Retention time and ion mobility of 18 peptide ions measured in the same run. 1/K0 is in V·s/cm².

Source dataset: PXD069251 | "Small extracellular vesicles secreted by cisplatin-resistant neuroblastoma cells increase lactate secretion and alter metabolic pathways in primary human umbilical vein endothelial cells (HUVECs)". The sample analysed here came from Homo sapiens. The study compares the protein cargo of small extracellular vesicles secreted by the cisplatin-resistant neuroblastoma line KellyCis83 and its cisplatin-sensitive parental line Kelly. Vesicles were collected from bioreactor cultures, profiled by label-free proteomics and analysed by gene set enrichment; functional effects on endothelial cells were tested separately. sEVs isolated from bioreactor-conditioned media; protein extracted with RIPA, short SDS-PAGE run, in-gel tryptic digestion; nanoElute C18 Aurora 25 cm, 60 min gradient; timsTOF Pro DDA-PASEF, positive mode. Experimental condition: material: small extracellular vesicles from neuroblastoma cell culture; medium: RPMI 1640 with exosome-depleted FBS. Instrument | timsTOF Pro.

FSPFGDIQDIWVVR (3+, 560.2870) RT 56.1 min; 1/K0 = 0.822
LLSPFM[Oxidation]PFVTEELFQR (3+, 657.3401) RT 57.0 min; 1/K0 = 0.875
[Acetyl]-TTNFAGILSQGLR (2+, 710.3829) RT 48.4 min; 1/K0 = 0.983
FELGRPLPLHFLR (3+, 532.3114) RT 39.5 min; 1/K0 = 0.800
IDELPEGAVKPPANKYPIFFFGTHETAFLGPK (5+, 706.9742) RT 45.3 min; 1/K0 = 1.010
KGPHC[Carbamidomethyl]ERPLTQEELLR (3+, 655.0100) RT 15.4 min; 1/K0 = 0.889
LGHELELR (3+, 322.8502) RT 16.7 min; 1/K0 = 0.694
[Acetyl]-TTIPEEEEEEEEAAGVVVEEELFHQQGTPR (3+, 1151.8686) RT 52.7 min; 1/K0 = 1.291
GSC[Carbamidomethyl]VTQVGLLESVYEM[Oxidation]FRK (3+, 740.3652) RT 48.2 min; 1/K0 = 0.944
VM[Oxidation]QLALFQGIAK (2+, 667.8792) RT 40.3 min; 1/K0 = 0.973
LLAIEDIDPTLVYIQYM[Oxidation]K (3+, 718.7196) RT 54.8 min; 1/K0 = 0.990
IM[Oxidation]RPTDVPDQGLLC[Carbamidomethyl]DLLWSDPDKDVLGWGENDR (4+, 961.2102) RT 54.7 min; 1/K0 = 1.127
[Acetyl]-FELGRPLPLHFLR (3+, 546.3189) RT 43.8 min; 1/K0 = 0.808
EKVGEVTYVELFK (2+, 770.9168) RT 35.3 min; 1/K0 = 1.047
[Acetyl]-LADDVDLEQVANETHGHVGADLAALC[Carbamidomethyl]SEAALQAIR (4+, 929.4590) RT 51.3 min; 1/K0 = 1.126
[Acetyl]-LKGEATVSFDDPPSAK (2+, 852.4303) RT 26.3 min; 1/K0 = 1.079
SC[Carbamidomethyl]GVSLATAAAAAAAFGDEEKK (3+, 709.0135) RT 39.9 min; 1/K0 = 1.002
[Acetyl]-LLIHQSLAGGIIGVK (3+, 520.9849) RT 45.3 min; 1/K0 = 0.838